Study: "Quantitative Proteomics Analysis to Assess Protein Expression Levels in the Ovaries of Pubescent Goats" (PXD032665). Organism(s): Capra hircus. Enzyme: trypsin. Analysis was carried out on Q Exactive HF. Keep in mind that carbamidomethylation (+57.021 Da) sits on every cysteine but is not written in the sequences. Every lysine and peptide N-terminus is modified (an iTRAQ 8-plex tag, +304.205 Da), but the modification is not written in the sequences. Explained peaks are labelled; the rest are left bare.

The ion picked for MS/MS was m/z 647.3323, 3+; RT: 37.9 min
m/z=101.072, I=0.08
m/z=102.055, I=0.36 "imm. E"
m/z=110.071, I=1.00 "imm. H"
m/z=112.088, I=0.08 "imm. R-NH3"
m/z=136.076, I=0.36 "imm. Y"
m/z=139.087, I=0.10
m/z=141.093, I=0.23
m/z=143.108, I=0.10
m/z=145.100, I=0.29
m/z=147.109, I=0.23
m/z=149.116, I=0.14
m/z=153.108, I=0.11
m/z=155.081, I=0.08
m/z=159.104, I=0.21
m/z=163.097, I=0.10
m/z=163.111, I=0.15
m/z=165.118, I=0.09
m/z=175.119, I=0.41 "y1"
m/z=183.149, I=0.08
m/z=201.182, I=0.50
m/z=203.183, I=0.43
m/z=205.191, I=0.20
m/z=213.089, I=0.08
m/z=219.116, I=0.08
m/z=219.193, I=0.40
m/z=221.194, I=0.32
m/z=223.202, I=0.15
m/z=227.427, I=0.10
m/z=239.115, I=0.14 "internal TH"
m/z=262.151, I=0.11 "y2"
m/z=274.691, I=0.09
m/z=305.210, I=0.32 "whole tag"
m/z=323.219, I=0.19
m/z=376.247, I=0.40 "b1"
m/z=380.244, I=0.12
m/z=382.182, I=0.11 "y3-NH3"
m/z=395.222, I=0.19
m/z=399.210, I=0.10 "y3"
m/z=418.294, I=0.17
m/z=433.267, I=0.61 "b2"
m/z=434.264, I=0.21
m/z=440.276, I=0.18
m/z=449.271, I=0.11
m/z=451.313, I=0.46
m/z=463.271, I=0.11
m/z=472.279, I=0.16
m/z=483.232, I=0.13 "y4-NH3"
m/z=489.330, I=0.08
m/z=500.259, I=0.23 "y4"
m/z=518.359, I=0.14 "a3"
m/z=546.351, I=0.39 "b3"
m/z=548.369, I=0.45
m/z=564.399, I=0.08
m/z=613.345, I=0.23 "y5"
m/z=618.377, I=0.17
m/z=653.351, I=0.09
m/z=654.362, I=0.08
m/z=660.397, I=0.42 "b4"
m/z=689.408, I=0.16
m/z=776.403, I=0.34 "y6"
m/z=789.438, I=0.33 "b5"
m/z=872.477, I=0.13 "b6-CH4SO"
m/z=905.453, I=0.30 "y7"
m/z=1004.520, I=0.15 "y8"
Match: AGLNEM[+15.9949]VEYITHSR [99%]
Mods: oxidation on M6; Chemical formula: C76[13C]7H134N23[15N]O27S; Theoretical neutral mass: 1938.9776 Da; Error: -1.3 ppm; Share of listed intensity explained: 48%